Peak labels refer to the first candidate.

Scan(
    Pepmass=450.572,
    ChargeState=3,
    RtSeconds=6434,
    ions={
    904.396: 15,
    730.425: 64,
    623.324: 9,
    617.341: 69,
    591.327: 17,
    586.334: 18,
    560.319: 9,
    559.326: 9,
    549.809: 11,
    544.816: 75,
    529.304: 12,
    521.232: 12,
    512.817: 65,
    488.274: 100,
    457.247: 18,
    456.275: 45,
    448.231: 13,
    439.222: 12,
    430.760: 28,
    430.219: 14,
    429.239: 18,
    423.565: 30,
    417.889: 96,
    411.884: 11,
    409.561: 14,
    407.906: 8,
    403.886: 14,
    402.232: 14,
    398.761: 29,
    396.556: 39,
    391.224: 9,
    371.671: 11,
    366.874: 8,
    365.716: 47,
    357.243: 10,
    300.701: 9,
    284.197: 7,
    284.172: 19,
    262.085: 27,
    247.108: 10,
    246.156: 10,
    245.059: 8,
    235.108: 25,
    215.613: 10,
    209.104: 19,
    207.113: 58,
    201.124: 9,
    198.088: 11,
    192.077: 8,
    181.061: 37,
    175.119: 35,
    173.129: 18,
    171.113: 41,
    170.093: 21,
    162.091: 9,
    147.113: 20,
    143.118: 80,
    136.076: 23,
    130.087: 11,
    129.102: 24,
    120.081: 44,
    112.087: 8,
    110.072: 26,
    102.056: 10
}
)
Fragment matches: 175.119 -> y(1) +R, 300.701 -> y(5)++, 357.243 -> y(6)++ +L, 430.760 -> y(7)++ +M(ox), 488.274 -> y(8)++ +D, 544.816 -> y(9)++ +L, 262.085 -> b(2) +NM(ox), 398.761 -> y(7)-CH4SO++, 456.275 -> y(8)-CH4SO++, 512.817 -> y(9)-CH4SO++, 198.088 -> b(2)-CH4SO, 245.059 -> b(2)-NH3, 429.239 -> prec-CH4SO+++, 112.087 -> imm R-NH3
Peptide candidates:
1. NM(ox)LDM(ox)LGLVRR: very high
Mods: oxidation on M2 and oxidation on M5 | Calculated monoisotopic mass: 1348.6955 Da | Explained intensity: 29% | Cleavages seen: 6 of 10 | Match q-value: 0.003 | Observed mass: 1348.694 Da | Residues whose order the peaks leave open: N1-M2, G7-R10
Apparently also in the isolation window: GLLGYLHK (2+), giving 147.113 -> y(1), 171.113 -> b(2), 284.172 -> y(2), 284.197 -> b(3), 560.319 -> y(4), 617.341 -> y(5), 730.425 -> y(6)

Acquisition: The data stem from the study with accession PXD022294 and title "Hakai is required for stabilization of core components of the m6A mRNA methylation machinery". The sample material stems from Drosophila melanogaster. Recorded for this sample: strain: S2R+; material: cells; genotype: control knockdown (lacZ dsRNA). Peptides were generated by digestion with trypsin. MS2 spectra: HCD, acquired on Q Exactive Plus.